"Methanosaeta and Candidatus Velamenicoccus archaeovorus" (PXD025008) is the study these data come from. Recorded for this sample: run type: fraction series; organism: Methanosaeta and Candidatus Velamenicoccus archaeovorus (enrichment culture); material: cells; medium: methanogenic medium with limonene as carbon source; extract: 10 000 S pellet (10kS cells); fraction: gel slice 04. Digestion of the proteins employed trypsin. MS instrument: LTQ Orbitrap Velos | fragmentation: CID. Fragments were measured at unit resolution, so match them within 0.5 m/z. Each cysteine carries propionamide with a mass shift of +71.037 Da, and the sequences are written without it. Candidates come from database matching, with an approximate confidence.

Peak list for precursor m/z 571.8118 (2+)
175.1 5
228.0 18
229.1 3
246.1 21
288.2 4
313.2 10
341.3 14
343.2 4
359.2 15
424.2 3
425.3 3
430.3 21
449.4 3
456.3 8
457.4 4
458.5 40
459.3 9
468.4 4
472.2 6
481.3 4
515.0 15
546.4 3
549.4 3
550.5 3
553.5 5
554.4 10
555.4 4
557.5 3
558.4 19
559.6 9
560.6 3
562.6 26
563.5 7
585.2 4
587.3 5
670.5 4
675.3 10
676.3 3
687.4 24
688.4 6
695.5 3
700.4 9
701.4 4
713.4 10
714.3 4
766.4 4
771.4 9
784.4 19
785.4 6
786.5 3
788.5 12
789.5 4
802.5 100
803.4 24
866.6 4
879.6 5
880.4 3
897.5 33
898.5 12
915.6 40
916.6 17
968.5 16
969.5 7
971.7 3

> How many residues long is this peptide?
11 amino acid residues.

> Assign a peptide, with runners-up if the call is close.
GGIIDEQALAR (prob. 0.99)

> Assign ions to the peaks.
y(1) (175.1), y(2) (246.1), a(4) (313.2), b(4) (341.3), y(3) (359.2), y(4) (430.3), b(5) (456.3), y(8)++ (458.5), y(9)++ (515.0), y(5) (558.4), y(5) iso1 (559.6), precursor-H2O++ (562.6), b(6) (585.2), y(6) (687.4), y(6) iso1 (688.4), b(7)-H2O (695.5), b(7) (713.4), b(7) iso1 (714.3), b(8)-H2O (766.4), b(8) (784.4), y(7) (802.5), y(7) iso1 (803.4), b(9)-H2O (879.6), b(9) (897.5), y(8) (915.6), y(8) iso1 (916.6), b(10) (968.5), b(10) iso1 (969.5)

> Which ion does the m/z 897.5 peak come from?
Ion b(9) is the peak at m/z 897.5: the first 9 residues (GGIIDEQAL), charge 1+.

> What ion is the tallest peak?
m/z 802.5 = y(7); the last 7 residues (DEQALAR), charge 1+.